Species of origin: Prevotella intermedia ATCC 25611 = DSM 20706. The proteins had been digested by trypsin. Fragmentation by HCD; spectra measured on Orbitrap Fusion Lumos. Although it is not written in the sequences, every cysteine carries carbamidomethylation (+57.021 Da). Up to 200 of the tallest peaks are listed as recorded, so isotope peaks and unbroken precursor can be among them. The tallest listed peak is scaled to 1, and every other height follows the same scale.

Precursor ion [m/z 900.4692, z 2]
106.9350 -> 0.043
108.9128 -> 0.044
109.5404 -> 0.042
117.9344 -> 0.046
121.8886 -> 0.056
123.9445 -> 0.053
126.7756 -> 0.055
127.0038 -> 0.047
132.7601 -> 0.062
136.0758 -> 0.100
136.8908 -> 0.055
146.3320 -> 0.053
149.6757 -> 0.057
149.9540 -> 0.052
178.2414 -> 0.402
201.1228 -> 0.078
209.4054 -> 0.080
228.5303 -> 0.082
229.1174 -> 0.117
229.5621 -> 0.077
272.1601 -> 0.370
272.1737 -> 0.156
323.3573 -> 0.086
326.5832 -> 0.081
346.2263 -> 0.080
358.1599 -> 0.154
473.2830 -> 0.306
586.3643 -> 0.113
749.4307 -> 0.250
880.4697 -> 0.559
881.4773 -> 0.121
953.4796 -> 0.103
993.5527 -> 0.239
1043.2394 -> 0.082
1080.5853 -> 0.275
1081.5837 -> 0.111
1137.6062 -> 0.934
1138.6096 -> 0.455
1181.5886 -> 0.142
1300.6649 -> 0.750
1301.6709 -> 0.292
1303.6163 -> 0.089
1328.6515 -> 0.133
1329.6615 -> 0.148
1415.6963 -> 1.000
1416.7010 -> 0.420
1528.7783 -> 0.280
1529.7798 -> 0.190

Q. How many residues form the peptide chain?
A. 16 residues.

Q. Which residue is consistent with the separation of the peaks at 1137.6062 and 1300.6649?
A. A gap of 163.0587 fits tyrosine (Y), residue mass 163.0633.

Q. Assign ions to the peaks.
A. imm Y = 136.08, internal SL = 201.12, internal ID = 229.12, b3 = 272.16, y4 = 473.28, y5 = 586.36, y6 = 749.43, y7 = 880.47, y7 isotope = 881.48, y8 = 993.55, y9 = 1080.59, y9 isotope = 1081.58, y10 = 1137.61, y10 isotope = 1138.61, y11 = 1300.66, y11 isotope = 1301.67, y12 = 1415.70, y12 isotope = 1416.70, y13 = 1528.78, y13 isotope = 1529.78

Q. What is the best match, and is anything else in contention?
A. TGIIDYGSLMYLGLQR (secure, 99%)

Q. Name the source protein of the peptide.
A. Dipeptidase (CTM62_11175, A0A2G9IDE7), residues 113 to 128 (other genes whose proteins hold it: 11).